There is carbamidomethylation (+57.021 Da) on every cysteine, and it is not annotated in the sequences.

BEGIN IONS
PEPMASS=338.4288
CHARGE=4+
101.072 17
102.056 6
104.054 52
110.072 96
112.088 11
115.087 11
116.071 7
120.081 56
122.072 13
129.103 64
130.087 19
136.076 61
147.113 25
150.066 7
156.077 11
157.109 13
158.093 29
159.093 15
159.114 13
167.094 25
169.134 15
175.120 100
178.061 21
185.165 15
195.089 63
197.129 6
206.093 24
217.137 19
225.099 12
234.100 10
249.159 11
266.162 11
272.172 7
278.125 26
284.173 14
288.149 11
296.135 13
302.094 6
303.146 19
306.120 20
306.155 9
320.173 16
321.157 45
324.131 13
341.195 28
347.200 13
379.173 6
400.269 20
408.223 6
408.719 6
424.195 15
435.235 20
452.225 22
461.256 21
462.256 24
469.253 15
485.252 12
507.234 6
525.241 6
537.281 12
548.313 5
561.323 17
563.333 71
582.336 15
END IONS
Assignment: TGHTQLMLQGHK [99%]
Modifications: none | Error: -1.0 ppm | Cleavages seen: 7 of 11 | Precursor neutral mass: 1349.686 Da | Residues whose order the peaks leave open: T1-H3, T4-Q5, L6-M7
Assignments:
m/z 110.072: H immonium
m/z 129.103: y1-H2O
m/z 104.054: M immonium
m/z 341.195: y3
m/z 278.125: b3-H2O
m/z 147.113: y1
m/z 452.225: y4-NH3
m/z 130.087: y1-NH3
m/z 101.072: Q immonium
m/z 424.195: internal-GHTQ
m/z 582.336: y5
m/z 469.253: y4
m/z 284.173: y2
m/z 296.135: b3
m/z 266.162: y2-H2O
m/z 525.241: b5
m/z 379.173: b4-H2O
m/z 507.234: b5-H2O

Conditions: The sample derives from Neurospora crassa. Conditions of this sample: strain: FGSC 2489; genotype: wild type; medium: Vogel's salts, pre-grown on 2% sucrose; treatment: D-xylose; dose: 2 mM; time: 2 minute. For digestion, trypsin was used. Tandem mass spectra were obtained on Q Exactive.